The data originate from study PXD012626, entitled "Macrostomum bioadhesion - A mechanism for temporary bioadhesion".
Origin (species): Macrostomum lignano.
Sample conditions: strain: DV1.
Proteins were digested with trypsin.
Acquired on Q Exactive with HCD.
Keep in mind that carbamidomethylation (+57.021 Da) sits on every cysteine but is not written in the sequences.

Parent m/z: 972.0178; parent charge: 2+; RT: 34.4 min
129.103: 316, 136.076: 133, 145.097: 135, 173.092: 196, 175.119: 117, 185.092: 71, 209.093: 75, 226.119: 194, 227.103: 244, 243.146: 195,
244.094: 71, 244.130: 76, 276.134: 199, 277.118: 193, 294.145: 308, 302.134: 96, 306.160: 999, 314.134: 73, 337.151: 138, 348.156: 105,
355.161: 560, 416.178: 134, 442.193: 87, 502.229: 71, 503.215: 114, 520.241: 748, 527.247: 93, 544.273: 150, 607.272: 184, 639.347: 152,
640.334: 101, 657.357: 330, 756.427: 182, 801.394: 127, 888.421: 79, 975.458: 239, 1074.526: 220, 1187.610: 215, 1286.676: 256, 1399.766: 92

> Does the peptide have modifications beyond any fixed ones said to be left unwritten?
No modifications to list.

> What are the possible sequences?
1) TAENKIVIVSSPSPVDMR, confident

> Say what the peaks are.
- 175.12: y(1)
- 306.16: y(2)
- 801.39: y(7)
- 888.42: y(8)
- 975.46: y(9)
- 1074.53: y(10)
- 1187.61: y(11)
- 1286.68: y(12)
- 1399.77: y(13)
- 173.09: b(2)
- 302.13: b(3)
- 416.18: b(4)
- 544.27: b(5)
- 657.36: b(6)
- 756.43: b(7)
- 527.25: b(5)-NH3
- 639.35: b(6)-H2O
- 640.33: b(6)-NH3
- 145.10: a(2)
- 185.09: internal SP
- 243.15: internal NK
- 244.09: internal EN

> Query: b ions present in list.
b2, b3, b4, b5, b6 and b7.

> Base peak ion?
The signal at m/z 306.160 corresponds to y(2), namely the last 2 residues (MR), charge 1+.

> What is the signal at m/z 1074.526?
You are looking at y(10) at m/z 1074.526, which corresponds to the last 10 residues (VSSPSPVDMR), charge 1+.

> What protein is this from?
VWFD domain-containing protein (A0A1I8H5S9), residues 1728 to 1745; it is shared, with other genes numbering 3.